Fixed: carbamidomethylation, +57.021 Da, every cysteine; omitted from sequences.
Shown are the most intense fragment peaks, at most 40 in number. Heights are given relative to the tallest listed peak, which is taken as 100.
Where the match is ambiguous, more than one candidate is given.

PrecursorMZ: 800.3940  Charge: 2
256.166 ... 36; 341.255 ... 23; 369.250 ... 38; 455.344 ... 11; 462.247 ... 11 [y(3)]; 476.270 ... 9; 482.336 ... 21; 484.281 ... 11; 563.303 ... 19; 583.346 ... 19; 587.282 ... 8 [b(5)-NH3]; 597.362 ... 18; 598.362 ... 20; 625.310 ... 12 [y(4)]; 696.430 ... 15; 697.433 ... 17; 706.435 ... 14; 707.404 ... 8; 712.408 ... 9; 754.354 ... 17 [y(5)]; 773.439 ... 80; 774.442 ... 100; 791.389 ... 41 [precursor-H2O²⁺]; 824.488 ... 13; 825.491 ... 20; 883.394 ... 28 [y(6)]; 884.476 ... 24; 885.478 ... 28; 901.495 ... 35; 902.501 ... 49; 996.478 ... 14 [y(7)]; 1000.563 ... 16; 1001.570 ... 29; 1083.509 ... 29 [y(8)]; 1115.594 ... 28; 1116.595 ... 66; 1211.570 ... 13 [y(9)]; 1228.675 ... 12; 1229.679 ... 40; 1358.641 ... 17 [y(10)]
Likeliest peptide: QIFQSLEQ(deam)YWTR
Probability: 0.99
PTMs: deamidation on Q8
Matched intensity: 19%
Measured neutral mass: 1598.773 Da
Stretches of unproven order: Q1-I2, W10-R12

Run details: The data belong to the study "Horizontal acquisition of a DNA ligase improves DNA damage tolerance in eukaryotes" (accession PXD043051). The sample was sourced from Adineta vaga. Sample details: material: whole animal soluble protein extract. Protease for the digest: trypsin. Spectra were acquired on timsTOF Pro.